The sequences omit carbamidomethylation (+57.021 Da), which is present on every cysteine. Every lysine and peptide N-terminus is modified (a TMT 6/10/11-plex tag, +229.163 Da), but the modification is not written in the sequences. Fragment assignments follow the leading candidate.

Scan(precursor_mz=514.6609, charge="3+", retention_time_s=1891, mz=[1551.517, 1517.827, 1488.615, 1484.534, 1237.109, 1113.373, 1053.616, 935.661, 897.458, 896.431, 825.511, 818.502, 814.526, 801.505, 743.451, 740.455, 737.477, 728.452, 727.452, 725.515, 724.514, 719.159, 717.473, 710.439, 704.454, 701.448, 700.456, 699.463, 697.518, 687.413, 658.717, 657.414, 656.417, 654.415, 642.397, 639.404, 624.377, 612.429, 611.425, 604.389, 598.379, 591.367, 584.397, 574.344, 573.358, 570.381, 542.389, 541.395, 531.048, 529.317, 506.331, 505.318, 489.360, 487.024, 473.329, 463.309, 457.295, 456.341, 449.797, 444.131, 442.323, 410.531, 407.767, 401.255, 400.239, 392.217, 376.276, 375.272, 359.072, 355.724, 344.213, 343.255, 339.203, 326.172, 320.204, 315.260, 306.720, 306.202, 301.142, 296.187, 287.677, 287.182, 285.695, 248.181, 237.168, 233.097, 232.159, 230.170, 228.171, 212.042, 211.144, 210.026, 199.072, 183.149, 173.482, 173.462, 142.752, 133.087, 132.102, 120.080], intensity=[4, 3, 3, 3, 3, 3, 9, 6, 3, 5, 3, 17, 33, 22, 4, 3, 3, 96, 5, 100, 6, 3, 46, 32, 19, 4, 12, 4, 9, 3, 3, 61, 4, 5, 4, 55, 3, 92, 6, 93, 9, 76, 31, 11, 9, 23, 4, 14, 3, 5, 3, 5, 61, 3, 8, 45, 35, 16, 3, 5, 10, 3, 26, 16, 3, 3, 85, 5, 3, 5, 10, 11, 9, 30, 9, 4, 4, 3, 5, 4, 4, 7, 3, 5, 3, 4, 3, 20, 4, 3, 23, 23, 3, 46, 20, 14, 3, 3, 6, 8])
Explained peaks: 376.276 y(1) +K, 489.360 y(2) +L, 604.389 y(3) +D, 717.473 y(4) +L, 814.526 y(5) +P, 407.767 y(5)++, 344.213 b(1) +N, 457.295 b(2) +I, 570.381 b(3) +L, 657.414 b(4) +S, 728.452 b(5) +A, 825.511 b(6) +P, 1053.616 b(8) +LD, 699.463 y(4)-H2O, 591.367 y(9)-NH3++, 639.404 b(4)-H2O, 710.439 b(5)-H2O, 542.389 a(3), 700.456 a(5), 183.149 int(PL-CO), 211.144 int(PL), 326.172 int(PLD), 230.170 cleaved tag
Sequence: NILSAPLDLK
Conf.: high
Chemical formula: C65[13C]8H126N14[15N]2O19
Monoisotopic mass: 1540.9594 Da
Cleavages seen: 9 of 9
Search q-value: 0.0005
Measured neutral mass: 1540.961 Da
Order not shown by the fragments: none

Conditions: Organism(s): Chlamydomonas reinhardtii. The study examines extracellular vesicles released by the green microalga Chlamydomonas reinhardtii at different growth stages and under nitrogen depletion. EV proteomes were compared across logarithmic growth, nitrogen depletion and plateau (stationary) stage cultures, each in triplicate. For digestion, trypsin was used. Data were collected with HCD fragmentation on Orbitrap Fusion.